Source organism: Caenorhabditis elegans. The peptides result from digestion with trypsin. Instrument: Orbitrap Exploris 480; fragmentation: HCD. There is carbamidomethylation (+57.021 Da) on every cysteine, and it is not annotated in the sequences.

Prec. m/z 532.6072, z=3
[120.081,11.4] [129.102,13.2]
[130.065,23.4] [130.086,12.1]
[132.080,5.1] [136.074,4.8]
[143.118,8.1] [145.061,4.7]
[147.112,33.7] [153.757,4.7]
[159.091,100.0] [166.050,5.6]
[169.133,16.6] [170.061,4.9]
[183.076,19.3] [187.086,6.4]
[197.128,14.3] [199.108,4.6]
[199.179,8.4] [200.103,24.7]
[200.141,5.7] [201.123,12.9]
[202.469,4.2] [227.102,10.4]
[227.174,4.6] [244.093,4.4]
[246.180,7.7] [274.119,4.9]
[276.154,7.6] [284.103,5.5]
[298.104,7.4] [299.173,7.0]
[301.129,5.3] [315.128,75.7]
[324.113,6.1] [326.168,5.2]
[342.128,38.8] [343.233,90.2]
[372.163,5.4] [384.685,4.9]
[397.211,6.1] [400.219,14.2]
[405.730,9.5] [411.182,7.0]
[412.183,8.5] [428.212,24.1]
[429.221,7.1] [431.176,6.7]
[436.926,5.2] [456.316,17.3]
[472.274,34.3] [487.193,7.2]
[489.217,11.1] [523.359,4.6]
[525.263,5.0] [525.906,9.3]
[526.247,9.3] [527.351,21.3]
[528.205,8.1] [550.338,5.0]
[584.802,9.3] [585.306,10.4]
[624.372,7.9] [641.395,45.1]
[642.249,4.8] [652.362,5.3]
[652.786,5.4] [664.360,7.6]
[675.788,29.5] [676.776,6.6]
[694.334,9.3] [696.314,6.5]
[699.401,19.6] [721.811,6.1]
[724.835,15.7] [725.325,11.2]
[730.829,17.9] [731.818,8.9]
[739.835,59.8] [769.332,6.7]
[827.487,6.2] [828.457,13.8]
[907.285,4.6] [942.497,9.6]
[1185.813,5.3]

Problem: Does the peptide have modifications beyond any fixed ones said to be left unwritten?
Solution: None.

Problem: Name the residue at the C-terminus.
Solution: Lysine, K.

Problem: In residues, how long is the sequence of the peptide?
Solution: Residues: 14.

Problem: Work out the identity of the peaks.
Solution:
  147.112 y(1) +K
  246.180 y(2) +V
  343.233 y(3) +P
  456.316 y(4) +L
  527.351 y(5) +A
  641.395 y(6) +N
  942.497 y(8) +DW
  584.802 y(10)^2+ +PE
  200.103 b(2) +AQ
  315.128 b(3) +D
  428.212 b(4) +L
  525.263 b(5) +P
  769.332 b(7) +ED
  129.102 y(1)-H2O
  130.086 y(1)-NH3
  624.372 y(6)-NH3
  405.730 y(7)-NH3^2+
  183.076 b(2)-NH3
  298.104 b(3)-NH3
  411.182 b(4)-NH3
  400.219 a(4)
  169.133 PV-CO internal
  197.128 PV internal
  199.108 PE-CO internal
  227.102 PE internal
  244.093 QD internal
  301.129 WN internal
  326.168 DLP internal
  342.128 PED internal
  372.163 WNA internal
  487.193 DWNA internal
  528.205 PEDW internal
  642.249 PEDWN internal
  159.091 Imm-W
  585.306 y(10)^2+ 13C

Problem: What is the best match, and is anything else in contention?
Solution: AQDLPEDWNALPVK (99%)

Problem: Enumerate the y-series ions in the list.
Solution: y1, y2, y3, y4, y5, y6, y8 and y10.